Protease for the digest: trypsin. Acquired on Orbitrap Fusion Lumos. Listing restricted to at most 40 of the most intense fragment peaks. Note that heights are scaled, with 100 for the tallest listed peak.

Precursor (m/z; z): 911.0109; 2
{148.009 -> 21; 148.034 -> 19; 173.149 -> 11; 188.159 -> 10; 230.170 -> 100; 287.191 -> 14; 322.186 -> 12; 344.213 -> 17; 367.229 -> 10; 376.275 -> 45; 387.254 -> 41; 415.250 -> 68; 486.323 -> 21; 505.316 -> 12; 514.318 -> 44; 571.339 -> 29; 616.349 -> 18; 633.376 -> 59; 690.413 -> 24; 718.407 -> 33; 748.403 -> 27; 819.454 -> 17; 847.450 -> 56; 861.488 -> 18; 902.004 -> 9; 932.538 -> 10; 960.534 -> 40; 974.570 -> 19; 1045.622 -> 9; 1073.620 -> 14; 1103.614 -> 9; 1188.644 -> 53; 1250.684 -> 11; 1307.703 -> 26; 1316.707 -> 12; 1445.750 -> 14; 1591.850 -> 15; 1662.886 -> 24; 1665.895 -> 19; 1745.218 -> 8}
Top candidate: (tmt)-GGAVGFELLDQEK(tmt)
Conf.: high
Modifications: a TMT 6/10/11-plex tag on the N-terminus and a TMT 6/10/11-plex tag on K13 | Calculated monoisotopic mass: 1820.0086 Da | Error: -0.7 ppm | Explained intensity: 85% | Backbone bonds with an ion: 12 of 12 | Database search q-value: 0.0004 | Order taken from the database: none
Annotation:
{148.009 -> 21 = none; 148.034 -> 19 = none; 173.149 -> 11 = none; 188.159 -> 10 = none; 230.170 -> 100 = whole tag; 287.191 -> 14 = b1; 322.186 -> 12 = none; 344.213 -> 17 = b2; 367.229 -> 10 = none; 376.275 -> 45 = y1; 387.254 -> 41 = a3; 415.250 -> 68 = b3; 486.323 -> 21 = a4; 505.316 -> 12 = y2; 514.318 -> 44 = b4; 571.339 -> 29 = b5; 616.349 -> 18 = y3-NH3; 633.376 -> 59 = y3; 690.413 -> 24 = a6; 718.407 -> 33 = b6; 748.403 -> 27 = y4; 819.454 -> 17 = a7; 847.450 -> 56 = b7; 861.488 -> 18 = y5; 902.004 -> 9 = precursor-H2O++; 932.538 -> 10 = a8; 960.534 -> 40 = b8; 974.570 -> 19 = y6; 1045.622 -> 9 = a9; 1073.620 -> 14 = b9; 1103.614 -> 9 = y7; 1188.644 -> 53 = b10; 1250.684 -> 11 = y8; 1307.703 -> 26 = y9; 1316.707 -> 12 = b11; 1445.750 -> 14 = b12; 1591.850 -> 15 = none; 1662.886 -> 24 = none; 1665.895 -> 19 = none; 1745.218 -> 8 = none}